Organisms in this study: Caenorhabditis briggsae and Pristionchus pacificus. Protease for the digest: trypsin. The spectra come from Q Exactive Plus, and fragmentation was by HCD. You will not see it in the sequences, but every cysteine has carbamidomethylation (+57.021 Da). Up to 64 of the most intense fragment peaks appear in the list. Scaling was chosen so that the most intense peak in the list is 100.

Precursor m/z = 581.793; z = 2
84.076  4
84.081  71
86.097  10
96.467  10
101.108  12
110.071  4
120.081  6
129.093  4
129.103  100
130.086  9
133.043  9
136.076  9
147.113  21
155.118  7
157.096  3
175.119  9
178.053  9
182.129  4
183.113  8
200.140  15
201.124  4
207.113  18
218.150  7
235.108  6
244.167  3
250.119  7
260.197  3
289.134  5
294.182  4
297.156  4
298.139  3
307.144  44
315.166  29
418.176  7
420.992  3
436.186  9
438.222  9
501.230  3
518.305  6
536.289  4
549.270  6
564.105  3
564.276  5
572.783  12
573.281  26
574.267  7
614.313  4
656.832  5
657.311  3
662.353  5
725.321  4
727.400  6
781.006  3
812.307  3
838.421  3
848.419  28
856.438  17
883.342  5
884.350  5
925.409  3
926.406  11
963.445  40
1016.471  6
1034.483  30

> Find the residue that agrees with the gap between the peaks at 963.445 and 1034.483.
Gap of 71.038 observed, consistent with residue mass 71.037 for alanine (A).

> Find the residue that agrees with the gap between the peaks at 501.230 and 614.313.
The difference is 113.083, which corresponds to leucine or isoleucine (L/I), residue mass 113.084.

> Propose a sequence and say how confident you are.
KAN[+0.9840]GEILECK
Estimated confidence: firm
Next best: none

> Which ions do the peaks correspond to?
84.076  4 n/a
84.081  71 immonium K-NH3
86.097  10 immonium L/I
96.467  10 n/a
101.108  12 a1
110.071  4 n/a
120.081  6 n/a
129.093  4 n/a
129.103  100 y1-H2O
130.086  9 y1-NH3
133.043  9 immonium C(cam)
136.076  9 n/a
147.113  21 y1
155.118  7 n/a
157.096  3 n/a
175.119  9 n/a
178.053  9 n/a
182.129  4 b2-H2O
183.113  8 b2-NH3
200.140  15 b2
201.124  4 n/a
207.113  18 n/a
218.150  7 n/a
235.108  6 n/a
244.167  3 n/a
250.119  7 n/a
260.197  3 n/a
289.134  5 y2-H2O
294.182  4 n/a
297.156  4 b3-H2O
298.139  3 b3-NH3
307.144  44 y2
315.166  29 b3
418.176  7 y3-H2O
420.992  3 n/a
436.186  9 y3
438.222  9 n/a
501.230  3 b5
518.305  6 n/a
536.289  4 n/a
549.270  6 y4
564.105  3 n/a
564.276  5 n/a
572.783  12 precursor-H2O 2+
573.281  26 precursor-NH3 2+
574.267  7 n/a
614.313  4 b6
656.832  5 n/a
657.311  3 n/a
662.353  5 y5
725.321  4 n/a
727.400  6 b7
781.006  3 n/a
812.307  3 n/a
838.421  3 n/a
848.419  28 y7
856.438  17 b8
883.342  5 n/a
884.350  5 n/a
925.409  3 n/a
926.406  11 n/a
963.445  40 y8
1016.471  6 b9
1034.483  30 y9

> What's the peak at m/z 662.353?
The ion observed at m/z 662.353 is y5. It represents the last 5 residues (ILECK), charge 1+.

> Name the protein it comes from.
Ribosomal protein (WBGene00278941, A0A2A6C252, Pristionchus pacificus), residues 1292 to 1301; the same sequence is also encoded elsewhere (other genes: 6).